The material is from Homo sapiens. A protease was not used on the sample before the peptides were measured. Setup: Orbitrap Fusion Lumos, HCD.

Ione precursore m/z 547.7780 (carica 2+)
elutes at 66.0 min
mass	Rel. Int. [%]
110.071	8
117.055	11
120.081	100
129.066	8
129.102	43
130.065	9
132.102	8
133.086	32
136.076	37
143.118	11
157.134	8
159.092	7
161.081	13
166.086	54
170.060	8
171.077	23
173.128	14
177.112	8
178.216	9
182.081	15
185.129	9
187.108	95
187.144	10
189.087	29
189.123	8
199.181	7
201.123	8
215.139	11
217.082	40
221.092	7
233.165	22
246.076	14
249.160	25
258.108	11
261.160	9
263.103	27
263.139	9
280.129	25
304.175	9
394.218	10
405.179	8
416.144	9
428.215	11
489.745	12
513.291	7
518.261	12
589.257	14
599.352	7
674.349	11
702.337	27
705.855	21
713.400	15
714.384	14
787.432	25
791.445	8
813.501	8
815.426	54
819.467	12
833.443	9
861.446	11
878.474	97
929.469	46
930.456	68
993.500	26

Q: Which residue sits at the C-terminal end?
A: F = phenylalanine.

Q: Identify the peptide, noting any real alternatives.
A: TDSERLLNF - 99%

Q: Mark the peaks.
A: 166.086: y1, 280.129: y2, 791.445: y6, 878.474: y7, 993.500: y8, 217.082: b2, 589.257: b5, 702.337: b6, 815.426: b7, 929.469: b8, 263.103: y2-NH3, 861.446: y7-NH3, 189.087: a2, 674.349: a6, 787.432: a7, 120.081: Imm-F

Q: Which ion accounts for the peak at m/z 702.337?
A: The signal at m/z 702.337 is annotated b6: the first 6 residues (TDSERL), charge 1+.

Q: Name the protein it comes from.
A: ATP-binding cassette sub-family C member 10 (ABCC10, Q5T3U5), residues 386 to 394.

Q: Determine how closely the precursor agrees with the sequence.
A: By calculation the m/z is 547.7775, which means an error of +1.0 ppm.